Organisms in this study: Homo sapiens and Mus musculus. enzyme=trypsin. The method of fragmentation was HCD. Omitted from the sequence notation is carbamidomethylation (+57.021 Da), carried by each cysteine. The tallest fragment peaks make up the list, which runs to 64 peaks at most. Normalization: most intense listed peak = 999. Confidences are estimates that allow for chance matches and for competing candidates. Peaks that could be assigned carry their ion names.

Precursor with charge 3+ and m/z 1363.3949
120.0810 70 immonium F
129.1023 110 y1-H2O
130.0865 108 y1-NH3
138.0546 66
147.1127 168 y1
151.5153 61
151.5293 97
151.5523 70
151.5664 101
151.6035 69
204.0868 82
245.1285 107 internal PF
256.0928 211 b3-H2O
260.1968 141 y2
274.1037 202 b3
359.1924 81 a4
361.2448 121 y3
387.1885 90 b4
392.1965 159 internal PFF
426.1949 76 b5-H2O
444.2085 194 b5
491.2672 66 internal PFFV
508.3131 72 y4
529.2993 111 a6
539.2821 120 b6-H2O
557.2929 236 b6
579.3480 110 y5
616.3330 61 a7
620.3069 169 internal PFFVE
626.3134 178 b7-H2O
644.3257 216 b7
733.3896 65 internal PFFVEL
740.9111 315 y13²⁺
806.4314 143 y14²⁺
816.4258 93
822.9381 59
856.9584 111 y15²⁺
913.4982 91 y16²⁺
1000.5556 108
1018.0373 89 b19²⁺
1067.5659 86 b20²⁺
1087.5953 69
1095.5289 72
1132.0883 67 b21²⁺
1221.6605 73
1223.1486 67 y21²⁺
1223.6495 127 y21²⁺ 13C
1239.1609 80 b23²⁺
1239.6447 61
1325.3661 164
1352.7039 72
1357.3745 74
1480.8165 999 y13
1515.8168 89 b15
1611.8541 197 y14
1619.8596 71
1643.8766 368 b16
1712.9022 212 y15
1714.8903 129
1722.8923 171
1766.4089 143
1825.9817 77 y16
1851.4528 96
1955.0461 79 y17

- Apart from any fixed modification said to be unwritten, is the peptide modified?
  No, none to report.

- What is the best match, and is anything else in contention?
    DTGLGLSPTASLRVFQPFFVELTMPYSVIRGEAFTLK [99%]

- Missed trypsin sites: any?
  2 in total, after R13 and R30.

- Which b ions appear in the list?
  b3, b4, b5, b6, b7, b15, b16, b19, b20, b21 and b23.

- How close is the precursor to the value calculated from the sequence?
  The calculated m/z equals 1363.3904; accordingly, the error equals +3.3 ppm.

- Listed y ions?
  y1, y2, y3, y4, y5, y13, y14, y15, y16, y17 and y21.